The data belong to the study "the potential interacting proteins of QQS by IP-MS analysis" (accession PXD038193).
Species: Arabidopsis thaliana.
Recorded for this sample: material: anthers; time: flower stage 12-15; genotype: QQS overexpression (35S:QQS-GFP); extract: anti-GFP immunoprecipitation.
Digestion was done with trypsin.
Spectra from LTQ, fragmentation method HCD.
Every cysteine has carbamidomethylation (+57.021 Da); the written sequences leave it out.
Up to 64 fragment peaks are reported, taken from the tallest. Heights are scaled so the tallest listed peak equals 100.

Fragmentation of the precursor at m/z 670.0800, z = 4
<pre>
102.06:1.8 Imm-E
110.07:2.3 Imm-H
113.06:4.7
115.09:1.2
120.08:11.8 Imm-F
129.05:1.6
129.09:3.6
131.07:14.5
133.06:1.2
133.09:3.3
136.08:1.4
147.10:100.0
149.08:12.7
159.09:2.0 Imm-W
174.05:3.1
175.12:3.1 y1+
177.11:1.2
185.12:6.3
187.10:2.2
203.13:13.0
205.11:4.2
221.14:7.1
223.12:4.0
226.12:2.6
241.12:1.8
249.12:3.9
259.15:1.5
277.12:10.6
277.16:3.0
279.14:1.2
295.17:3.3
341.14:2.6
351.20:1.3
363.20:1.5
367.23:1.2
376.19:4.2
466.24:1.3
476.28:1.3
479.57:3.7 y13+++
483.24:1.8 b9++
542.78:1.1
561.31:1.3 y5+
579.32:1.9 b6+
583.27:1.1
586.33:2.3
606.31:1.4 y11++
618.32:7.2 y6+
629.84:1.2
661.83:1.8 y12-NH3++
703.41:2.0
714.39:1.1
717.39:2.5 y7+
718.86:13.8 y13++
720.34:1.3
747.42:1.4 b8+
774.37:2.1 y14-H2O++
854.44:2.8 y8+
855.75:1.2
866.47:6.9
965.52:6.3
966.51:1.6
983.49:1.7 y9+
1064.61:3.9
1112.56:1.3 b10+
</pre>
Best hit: IGIAHSPAW[Dioxidation]FEPQDLEHVGGSIER (90%)
Mods: dioxidation on W9
Calculated mass: 2676.2932 Da
Mass error: -0.9 ppm
Share of listed intensity explained: 20%
Backbone bonds with an ion: 12 of 23
Observed mass: 2676.291 Da